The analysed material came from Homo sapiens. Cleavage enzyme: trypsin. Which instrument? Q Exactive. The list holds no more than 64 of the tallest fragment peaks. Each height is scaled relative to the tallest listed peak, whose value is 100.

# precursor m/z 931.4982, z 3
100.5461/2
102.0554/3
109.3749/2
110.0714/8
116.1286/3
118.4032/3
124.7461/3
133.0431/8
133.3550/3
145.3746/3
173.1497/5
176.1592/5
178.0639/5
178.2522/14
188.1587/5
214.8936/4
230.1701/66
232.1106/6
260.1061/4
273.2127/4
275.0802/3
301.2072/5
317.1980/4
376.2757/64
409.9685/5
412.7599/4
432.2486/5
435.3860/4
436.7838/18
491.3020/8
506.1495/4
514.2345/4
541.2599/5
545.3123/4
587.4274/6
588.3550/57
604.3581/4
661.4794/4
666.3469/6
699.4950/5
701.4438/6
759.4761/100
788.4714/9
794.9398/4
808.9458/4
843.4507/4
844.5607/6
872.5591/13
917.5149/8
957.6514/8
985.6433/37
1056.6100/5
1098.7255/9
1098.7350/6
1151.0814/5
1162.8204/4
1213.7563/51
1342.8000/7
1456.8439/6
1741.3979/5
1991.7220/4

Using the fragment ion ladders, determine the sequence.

Neutral mass 2791.473 Da (precursor m/z 931.4982, 3+).

The y-ion series, read from the C-terminus, with a start of 19.018 (water plus a proton):
y1 376.2757: +357.2579 = K(+229.16)
y2 491.3020: +115.0263 = D
y3 588.3550: +97.0530 = P
y4 701.4438: +113.0888 = L/I
y5 788.4714: +87.0276 = S
y6 917.5149: +129.0435 = E
The gap from the last y ion to the whole peptide (MH+) is 1874.97, which corresponds to an unassigned stretch

b series from the N-terminal end, starting value H+ (1.007):
b1 587.4274: +586.4201 = K(+229.16) with the terminal +229.16
b3 759.4761: +172.0487 = maybe D + G; order not shown
b4 872.5591: +113.0830 = L/I
b5 985.6433: +113.0842 = L/I
b6 1098.7255: +113.0822 = L/I
b7 1213.7563: +115.0308 = D
b8 1342.8000: +129.0437 = E
b9 1456.8439: +114.0439 = N

Joining the ladders at b 1456.8439 and y 917.5149: 419.13 = an unassigned stretch

These singly charged ions give only part of the sequence: [TMT6plex]-K[TMT6plex]<gap 172.0487>LLLDEN<gap 419.13>ESLPDK[TMT6plex]. L stands for leucine or isoleucine, which have the same mass.

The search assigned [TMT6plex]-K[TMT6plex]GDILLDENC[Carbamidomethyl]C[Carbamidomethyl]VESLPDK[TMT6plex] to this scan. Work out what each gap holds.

GD accounts for the 172.0487 gap (calc. 172.048).
C[Carbamidomethyl]C[Carbamidomethyl]V accounts for the 419.13 gap (calc. 419.130).
Whole peptide: calculated 2791.470 Da, measured 2791.473.

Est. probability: 99%
Peak identities: 376.2757: y1; 491.3020: y2; 588.3550: y3; 701.4438: y4; 788.4714: y5; 917.5149: y6; 587.4274: b1; 759.4761: b3; 872.5591: b4; 436.7838: b4++; 985.6433: b5; 1098.7255: b6; 1213.7563: b7; 1342.8000: b8; 1456.8439: b9; 808.9458: b10++; 844.5607: a4; 957.6514: a5; 232.1106: C[Carbamidomethyl]V-CO internal; 260.1061: C[Carbamidomethyl]V internal; 275.0802: NC[Carbamidomethyl] internal; 102.0554: immonium E; 133.0431: immonium C(cam); 230.1701: tag ion